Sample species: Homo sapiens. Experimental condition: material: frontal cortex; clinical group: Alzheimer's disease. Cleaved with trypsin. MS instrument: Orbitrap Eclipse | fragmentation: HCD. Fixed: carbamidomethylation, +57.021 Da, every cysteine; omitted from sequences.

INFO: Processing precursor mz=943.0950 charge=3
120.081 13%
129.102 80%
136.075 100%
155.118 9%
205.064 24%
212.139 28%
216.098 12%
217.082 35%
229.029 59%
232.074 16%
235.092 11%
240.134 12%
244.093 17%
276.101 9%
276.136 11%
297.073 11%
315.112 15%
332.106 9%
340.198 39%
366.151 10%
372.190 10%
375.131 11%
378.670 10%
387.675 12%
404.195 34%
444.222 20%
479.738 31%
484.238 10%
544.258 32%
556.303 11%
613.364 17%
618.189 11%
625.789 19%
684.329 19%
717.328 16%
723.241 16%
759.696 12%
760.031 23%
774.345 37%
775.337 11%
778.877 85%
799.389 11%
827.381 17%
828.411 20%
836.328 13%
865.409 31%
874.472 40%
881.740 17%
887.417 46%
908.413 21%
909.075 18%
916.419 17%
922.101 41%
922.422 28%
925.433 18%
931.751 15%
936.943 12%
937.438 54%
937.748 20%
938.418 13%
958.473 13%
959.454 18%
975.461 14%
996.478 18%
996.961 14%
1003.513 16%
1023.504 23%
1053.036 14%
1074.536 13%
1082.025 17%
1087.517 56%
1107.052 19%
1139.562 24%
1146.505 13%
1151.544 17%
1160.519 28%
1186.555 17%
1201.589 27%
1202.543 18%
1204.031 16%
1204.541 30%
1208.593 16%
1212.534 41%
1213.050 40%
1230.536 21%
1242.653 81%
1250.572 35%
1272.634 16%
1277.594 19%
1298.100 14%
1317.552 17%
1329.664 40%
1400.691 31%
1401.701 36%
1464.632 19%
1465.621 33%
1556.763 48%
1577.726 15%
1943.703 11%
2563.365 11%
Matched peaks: [(235.092, "y2"), (723.241, "y7"), (836.328, "y8"), (1202.543, "y11"), (1317.552, "y12"), (1464.632, "y13"), (1577.726, "y14"), (1212.534, "y22^2"), (276.136, "b2"), (404.195, "b4"), (717.328, "b7"), (774.345, "b8"), (387.675, "b8^2"), (887.417, "b9"), (444.222, "b9^2"), (958.473, "b10"), (479.738, "b10^2"), (1087.517, "b11"), (544.258, "b11^2"), (1250.572, "b12"), (625.789, "b12^2"), (996.478, "b18^2"), (1053.036, "b19^2"), (217.082, "y2-H2O"), (332.106, "y3-NH3"), (1204.031, "y22-NH3^2"), (212.139, "b2-CH4SO"), (340.198, "b4-CH4SO"), (378.670, "b8-H2O^2"), (1023.504, "b11-CH4SO"), (936.943, "b17-H2O^2"), (937.438, "parent-NH3^3"), (276.101, "int(M(+15.99)GA)"), (484.238, "int(PESGL)"), (120.081, "F immonium"), (136.075, "Y immonium"), (1204.541, "y22-NH3^2 13C")]
Top hit: KM(+15.99)GAPESGLAEYLFDKHTLGDSDNES (prob. 99%)
Mods: oxidation on M2
Molecular formula: C120H183N31O46S
Share of listed intensity explained: 39%
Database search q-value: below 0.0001
From protein: Ferritin heavy chain (FTH1, P02794)
Protein positions: 158-183
Measured neutral mass: 2826.263 Da